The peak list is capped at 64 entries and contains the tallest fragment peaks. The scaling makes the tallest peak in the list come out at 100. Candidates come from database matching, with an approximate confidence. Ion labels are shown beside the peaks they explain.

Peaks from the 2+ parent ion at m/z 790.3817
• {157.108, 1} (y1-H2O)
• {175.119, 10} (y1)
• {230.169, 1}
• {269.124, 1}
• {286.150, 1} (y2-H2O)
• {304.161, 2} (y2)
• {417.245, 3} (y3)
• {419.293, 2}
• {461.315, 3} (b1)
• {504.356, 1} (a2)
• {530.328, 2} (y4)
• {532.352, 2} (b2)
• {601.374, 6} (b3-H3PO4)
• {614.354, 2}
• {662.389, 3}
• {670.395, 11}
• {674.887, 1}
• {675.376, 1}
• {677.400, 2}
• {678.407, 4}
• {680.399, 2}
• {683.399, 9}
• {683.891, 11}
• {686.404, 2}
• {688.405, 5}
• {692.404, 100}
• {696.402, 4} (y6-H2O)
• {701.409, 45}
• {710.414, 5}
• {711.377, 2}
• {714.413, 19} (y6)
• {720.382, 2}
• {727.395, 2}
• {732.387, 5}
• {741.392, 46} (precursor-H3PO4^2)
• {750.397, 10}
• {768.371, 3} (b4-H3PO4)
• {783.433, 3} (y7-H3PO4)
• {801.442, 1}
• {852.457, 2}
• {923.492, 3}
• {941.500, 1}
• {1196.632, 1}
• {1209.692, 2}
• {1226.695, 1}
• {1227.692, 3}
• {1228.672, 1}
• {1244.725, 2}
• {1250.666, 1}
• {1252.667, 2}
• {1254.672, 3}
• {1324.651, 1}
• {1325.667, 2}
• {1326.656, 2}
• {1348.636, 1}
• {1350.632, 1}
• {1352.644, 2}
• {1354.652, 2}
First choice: (tmtpro)-RAS(ph)S(ph)PSLIER (confidence 0.95)
Chemical formula: C54[13C]7H109N17[15N]2O25P2; Error: -0.3 ppm; Explained intensity: 29%; Bonds covered: 7 of 9; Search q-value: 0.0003; Protein: Uncharacterized protein C1orf226 (C1orf226, A1L170); Taxon: Homo sapiens; Neutral mass: 1578.749 Da; Order not fixed by the main ion series: P5-S6

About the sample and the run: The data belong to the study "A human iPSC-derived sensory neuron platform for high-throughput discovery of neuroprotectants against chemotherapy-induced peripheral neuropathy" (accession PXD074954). This one is from Homo sapiens. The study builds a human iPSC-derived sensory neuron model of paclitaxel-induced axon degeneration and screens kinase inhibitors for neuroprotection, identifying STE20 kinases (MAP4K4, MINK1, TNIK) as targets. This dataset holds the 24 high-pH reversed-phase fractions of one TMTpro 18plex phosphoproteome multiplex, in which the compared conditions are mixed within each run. Experimental condition: run type: fraction series; extract: Fe-NTA phosphopeptide enrichment; fraction: 7. The proteins underwent trypsin digestion. Spectra were acquired by HCD fragmentation; the instrument was Orbitrap Ascend.